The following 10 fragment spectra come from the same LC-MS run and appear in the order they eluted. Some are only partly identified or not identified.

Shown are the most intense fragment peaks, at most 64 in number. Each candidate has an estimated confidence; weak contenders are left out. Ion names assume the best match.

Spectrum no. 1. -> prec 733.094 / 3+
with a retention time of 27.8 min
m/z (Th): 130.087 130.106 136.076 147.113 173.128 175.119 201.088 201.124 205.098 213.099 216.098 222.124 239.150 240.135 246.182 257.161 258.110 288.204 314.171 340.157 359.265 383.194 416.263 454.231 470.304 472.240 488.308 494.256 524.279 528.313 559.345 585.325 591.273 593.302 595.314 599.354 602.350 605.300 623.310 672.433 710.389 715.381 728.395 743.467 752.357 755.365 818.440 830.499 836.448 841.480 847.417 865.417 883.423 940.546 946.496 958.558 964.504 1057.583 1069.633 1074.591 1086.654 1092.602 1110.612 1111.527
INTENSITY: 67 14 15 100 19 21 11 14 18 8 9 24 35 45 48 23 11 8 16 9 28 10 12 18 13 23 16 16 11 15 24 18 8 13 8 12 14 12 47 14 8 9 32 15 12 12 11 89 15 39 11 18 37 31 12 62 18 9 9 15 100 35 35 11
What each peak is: y1-NH3 (130.087), y1 (147.113), b2 (216.098), y2 (246.182), y3 (359.265), y4 (488.308), b10-H2O (1092.602), b10 (1110.612)
Sequence: SQNKLLETVPKDLEIEIVK selected as M+1
Reliability: possible

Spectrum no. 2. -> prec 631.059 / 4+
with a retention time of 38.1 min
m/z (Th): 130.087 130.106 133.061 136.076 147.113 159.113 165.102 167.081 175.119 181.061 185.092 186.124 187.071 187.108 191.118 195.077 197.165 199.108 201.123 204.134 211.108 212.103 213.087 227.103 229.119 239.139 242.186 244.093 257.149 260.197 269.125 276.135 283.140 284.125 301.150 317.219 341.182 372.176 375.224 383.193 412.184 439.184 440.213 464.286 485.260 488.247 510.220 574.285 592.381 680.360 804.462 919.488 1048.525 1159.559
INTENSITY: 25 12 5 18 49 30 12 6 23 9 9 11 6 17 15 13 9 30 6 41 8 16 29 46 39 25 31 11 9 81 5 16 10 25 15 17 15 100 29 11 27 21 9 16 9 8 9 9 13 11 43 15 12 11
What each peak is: y1-NH3 (130.087), y1 (147.113), y3++ (159.113), a2 (185.092), y2-H2O (186.124), y2-NH3 (187.108), b2-H2O (195.077), y2 (204.134), b2 (213.087), b3 (284.125), y3 (317.219), b4 (412.184), y9++ (485.260)
Sequence: DPAQSAALVSC(+57.02)GPPEAHELMAAIGK selected as M+1
Reliability: likely
Other candidates: DPAQ(+0.98)SAALVSC(+57.02)GPPEAHELMAAIGK (unlikely)

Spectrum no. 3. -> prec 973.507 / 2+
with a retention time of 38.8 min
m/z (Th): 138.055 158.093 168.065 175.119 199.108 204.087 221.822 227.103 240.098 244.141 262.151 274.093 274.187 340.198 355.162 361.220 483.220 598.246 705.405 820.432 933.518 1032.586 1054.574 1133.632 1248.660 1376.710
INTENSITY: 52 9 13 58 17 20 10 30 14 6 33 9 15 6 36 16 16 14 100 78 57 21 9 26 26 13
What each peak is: y1-NH3 (158.093), y1 (175.119), b2-NH3 (199.108), internal PE (227.103), y2 (274.187), internal PEQ (355.162), internal PEQQ (483.220), internal PEQQD (598.246), y6 (705.405), y7 (820.432), y8 (933.518), y9 (1032.586), y10 (1133.632), y11 (1248.660), y12 (1376.710)
Sequence: KSPEQQDTVLN(+0.98)GNFIVR
Reliability: confident
Mods: deamidation on N11
Theoretical neutral mass: 1944.9905 Da
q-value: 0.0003

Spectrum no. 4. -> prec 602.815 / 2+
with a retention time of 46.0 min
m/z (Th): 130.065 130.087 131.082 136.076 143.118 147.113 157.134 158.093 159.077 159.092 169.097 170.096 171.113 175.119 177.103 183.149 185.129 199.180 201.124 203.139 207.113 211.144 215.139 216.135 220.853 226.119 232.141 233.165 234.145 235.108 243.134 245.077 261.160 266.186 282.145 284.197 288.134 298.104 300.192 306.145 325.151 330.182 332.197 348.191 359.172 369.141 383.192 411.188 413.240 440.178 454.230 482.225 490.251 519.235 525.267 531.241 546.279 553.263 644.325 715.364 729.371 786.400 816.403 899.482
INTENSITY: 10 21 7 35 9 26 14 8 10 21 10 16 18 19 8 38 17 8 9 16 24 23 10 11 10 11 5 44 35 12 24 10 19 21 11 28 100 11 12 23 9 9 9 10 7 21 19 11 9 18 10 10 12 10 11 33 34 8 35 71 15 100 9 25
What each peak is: y1-NH3 (130.087), a2 (131.082), y1 (147.113), b2 (159.077), y2-H2O (216.135), y2 (234.145), internal AID(-18.01) (282.145), b3-H2O (288.134), internal D(-18.01)EA (298.104), b3 (306.145), internal SFL-H2O (330.182), internal FLA (332.197), internal SFL (348.191), internal AID(-18.01)E (411.188), y5 (531.241), y6 (644.325), y7 (715.364), y8 (786.400), y9 (899.482)
Sequence: ASFLAAID(-18.01)EASK
Reliability: possible
Other candidates: ASFLAAIDE(-18.01)ASK (unlikely); ASFLAAIDEAS(-18.01)K (unlikely)

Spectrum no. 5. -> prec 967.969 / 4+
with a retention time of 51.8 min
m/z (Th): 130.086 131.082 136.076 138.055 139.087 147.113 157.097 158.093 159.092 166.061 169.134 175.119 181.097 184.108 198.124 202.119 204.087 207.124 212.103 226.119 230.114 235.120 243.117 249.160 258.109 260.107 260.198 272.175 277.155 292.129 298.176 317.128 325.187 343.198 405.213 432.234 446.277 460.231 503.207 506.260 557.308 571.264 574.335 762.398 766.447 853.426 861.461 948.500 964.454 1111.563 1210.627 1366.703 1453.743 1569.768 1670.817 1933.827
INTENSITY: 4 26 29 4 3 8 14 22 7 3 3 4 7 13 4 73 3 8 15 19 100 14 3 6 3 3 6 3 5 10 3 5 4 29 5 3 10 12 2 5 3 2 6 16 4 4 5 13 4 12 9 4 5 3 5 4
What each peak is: y1-NH3 (130.086), a1 (131.082), immonium Y (136.076), y1 (147.113), internal GV (157.097), immonium W (159.092), internal QP-CO (198.124), a2 (202.119), internal PH-CO (207.124), b2-H2O (212.103), internal QP (226.119), b2 (230.114), internal PH (235.120), internal IY-CO (249.160), internal C(+57.02)V (260.107), y2 (260.198), internal IY (277.155), internal YQ (292.129), internal GMQ (317.128), b3-H2O (325.187), b3 (343.198), internal IYQ (405.213), y3 (446.277), internal PQPH (460.231), internal GMQW (503.207), b4 (506.260), y4-NH3 (557.308), y4 (574.335), y6 (762.398), y7 (861.461), y8 (948.500), y9 (1111.563), y10 (1210.627), y12 (1366.703), y13 (1453.743), y28++ (1569.768)
Sequence: (+57.02)-TAIYQPQPHPQPAPYGHC(+57.02)VTDSGVVYSVGMQWLK
Reliability: possible

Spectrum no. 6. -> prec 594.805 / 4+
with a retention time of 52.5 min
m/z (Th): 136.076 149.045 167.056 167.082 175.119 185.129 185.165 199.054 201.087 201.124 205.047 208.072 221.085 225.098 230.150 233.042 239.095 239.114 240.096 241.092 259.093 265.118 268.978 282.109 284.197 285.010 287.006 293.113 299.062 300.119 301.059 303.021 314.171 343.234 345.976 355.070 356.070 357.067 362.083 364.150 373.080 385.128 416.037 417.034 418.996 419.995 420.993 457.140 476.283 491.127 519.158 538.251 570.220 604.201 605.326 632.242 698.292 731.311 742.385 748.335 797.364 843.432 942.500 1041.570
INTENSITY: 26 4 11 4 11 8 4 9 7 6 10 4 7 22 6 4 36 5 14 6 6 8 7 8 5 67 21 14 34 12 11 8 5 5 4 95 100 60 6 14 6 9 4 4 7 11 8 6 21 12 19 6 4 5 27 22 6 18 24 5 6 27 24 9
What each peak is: immonium Y (136.076), y1 (175.119), internal ALV (284.197), internal EAL (314.171), internal YEA (364.150), y4 (476.283), b4 (519.158), y5 (605.326), b5 (632.242), b6 (731.311), y6 (742.385), y7 (843.432), y8 (942.500), y9 (1041.570)
Sequence: M(+15.99)ME(-18.01)EIVKYEALVVTHESTIR
Reliability: unlikely
Other candidates: M(+15.99)MEE(-18.01)IVKYEALVVTHESTIR (unlikely); MM(+15.99)E(-18.01)EIVKYEALVVTHESTIR (unlikely)

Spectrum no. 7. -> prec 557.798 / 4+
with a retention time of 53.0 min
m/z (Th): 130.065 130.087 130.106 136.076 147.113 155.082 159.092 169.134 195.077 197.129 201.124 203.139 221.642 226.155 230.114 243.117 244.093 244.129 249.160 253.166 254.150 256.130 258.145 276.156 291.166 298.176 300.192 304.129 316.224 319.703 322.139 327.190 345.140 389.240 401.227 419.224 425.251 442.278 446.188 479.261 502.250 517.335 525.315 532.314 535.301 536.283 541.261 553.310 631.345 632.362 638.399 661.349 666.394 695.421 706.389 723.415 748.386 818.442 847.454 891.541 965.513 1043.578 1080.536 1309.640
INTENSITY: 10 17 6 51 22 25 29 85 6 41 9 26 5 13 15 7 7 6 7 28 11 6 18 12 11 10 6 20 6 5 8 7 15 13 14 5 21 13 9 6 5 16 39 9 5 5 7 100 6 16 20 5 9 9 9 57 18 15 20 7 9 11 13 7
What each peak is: y1-NH3 (130.087), y1 (147.113), immonium W (159.092), internal GPV (254.150), y2-H2O (258.145), y2 (276.156), internal PVT (298.176), internal TQD (345.140), y3 (389.240), b3 (425.251), y4 (517.335), a4 (525.315), b4-H2O (535.301), b4-NH3 (536.283), internal PVTQD (541.261), b4 (553.310), y5 (632.362), a5 (638.399), b5 (666.394), a6 (695.421), b6-NH3 (706.389), b6 (723.415), y6 (818.442), y7 (965.513), y8 (1080.536), y10 (1309.640)
Sequence: (+26.02)-LREQLGPVTQDFWDKLEK
Reliability: probable
Mods: an acetaldehyde adduct on the N-terminus
Theoretical neutral mass: 2227.1637 Da
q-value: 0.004

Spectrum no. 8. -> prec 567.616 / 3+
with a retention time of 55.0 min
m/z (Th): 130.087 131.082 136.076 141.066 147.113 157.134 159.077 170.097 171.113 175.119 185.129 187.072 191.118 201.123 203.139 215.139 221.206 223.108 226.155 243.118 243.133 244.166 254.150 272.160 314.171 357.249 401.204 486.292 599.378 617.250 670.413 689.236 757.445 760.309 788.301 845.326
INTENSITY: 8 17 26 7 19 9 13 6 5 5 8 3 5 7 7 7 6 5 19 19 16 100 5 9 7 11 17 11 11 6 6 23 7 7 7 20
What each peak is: y1-NH3 (130.087), immonium Y (136.076), y1 (147.113), internal AL-CO (157.134), a2 (159.077), internal AL (185.129), b2 (187.072), internal LS (201.123), internal LE-CO (215.139), y2-H2O (226.155), internal LE (243.133), y2 (244.166), a3 (272.160), internal ALE (314.171), y3 (357.249), internal SALE (401.204), y4 (486.292), y5 (599.378), y6 (670.413), b6 (689.236), y7 (757.445), a7 (760.309), b7 (788.301), b8 (845.326)
Sequence: ADLSYDVGVSALEIPK with an aluminium ion in place of three protons (+23.958 Da) (unlocalised)
Reliability: probable

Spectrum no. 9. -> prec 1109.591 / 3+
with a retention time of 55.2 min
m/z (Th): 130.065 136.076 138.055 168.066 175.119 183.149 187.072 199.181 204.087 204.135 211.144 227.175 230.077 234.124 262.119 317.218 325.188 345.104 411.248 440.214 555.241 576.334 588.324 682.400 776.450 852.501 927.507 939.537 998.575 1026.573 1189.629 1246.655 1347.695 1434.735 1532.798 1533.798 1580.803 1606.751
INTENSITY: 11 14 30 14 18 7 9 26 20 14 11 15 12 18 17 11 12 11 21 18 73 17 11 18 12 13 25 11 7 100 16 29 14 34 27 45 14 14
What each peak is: immonium Y (136.076), y1 (175.119), internal PL-CO (183.149), internal PL (211.144), internal ND (230.077), a2 (234.124), b2 (262.119), internal PLN (325.188), internal NDD (345.104), y3 (411.248), internal PLND (440.214), internal PLNDD (555.241), b5 (588.324), y6 (682.400), y8 (852.501), b8 (927.507), y9 (939.537), a9 (998.575), b9 (1026.573), y11 (1189.629), y12 (1246.655), y13 (1347.695), y14 (1434.735), y15 (1533.798), b14 (1580.803)
Sequence: NFIGRPLEVPLNDDLVVSTGYSSGLATVHVR selected as M+1
Reliability: confident
Mods: none
Theoretical neutral mass: 3324.7466 Da
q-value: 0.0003

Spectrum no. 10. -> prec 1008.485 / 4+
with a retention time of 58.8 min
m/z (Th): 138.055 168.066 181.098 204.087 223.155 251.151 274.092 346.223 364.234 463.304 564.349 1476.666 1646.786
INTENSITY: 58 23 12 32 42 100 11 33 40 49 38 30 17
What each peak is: a2 (223.155), b2 (251.151), b3-H2O (346.223), b3 (364.234), b4 (463.304), b5 (564.349), y11 (1476.666), y13 (1646.786)
Sequence: HLIVTPSGC(+57.02)GEQN(+0.98)M(+15.99)ISMTPTVIAVHYLDQTEQWEK selected as M+1
Reliability: unlikely
Other candidates: HLIVTPSGC(+57.02)GEQNM(+15.99)ISMTPTVIAVHYLDQTEQWEK selected as M+2 (unlikely); HLIVTPSGC(+57.02)GEQNMISM(+15.99)TPTVIAVHYLDQTEQWEK selected as M+2 (unlikely)

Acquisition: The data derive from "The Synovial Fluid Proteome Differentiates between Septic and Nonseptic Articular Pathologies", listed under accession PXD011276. Biological source: Equus caballus. Experimental condition: material: synovial fluid; health: osteochondrosis; extract: ProteoMiner low-abundance protein enrichment, on-bead tryptic digest. The protein sample was treated with trypsin for digestion. The instrument used was Q Exactive.